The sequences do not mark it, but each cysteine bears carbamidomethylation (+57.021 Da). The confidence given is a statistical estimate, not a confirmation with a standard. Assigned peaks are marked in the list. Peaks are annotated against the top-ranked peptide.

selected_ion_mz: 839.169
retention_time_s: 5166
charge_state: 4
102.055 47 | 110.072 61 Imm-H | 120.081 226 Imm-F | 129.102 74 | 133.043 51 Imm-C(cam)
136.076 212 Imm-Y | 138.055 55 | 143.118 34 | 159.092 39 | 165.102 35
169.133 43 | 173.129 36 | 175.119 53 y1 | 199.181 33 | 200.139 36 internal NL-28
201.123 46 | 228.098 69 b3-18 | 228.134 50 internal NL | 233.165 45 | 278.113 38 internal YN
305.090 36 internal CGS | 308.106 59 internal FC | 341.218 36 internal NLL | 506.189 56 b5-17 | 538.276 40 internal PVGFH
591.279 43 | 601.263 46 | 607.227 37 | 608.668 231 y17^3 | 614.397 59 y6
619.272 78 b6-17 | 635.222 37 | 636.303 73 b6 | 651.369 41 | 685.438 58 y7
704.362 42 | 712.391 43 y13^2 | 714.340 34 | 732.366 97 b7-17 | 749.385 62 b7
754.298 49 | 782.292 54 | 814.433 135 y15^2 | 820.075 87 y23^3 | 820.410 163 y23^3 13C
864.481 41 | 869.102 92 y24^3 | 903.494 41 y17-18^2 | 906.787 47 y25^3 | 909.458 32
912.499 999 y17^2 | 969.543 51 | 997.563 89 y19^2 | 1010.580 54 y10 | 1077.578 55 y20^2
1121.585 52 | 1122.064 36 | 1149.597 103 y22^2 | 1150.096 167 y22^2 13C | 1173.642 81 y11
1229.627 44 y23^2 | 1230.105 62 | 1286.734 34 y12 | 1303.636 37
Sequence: GSTYNLLFCGSCGIPVGFHLYSTHAALAALR
Probability: 0.99
Modified residues: only the fixed ones | Chemical formula: C151H229N41O42S2 | Calculated monoisotopic mass: 3352.6485 Da | Explained intensity: 77% | Bond coverage: 15 of 30

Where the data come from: The biological material was derived from Homo sapiens. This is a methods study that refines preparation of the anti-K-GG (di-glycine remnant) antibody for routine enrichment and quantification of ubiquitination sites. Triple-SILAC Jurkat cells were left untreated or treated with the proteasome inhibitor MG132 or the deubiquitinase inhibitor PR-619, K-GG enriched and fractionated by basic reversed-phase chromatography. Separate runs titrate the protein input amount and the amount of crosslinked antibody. Sample conditions: extract: K-GG peptide immunoprecipitation; dose: 15 mg protein input. Proteins were cut into peptides with trypsin. Spectra were acquired by HCD fragmentation.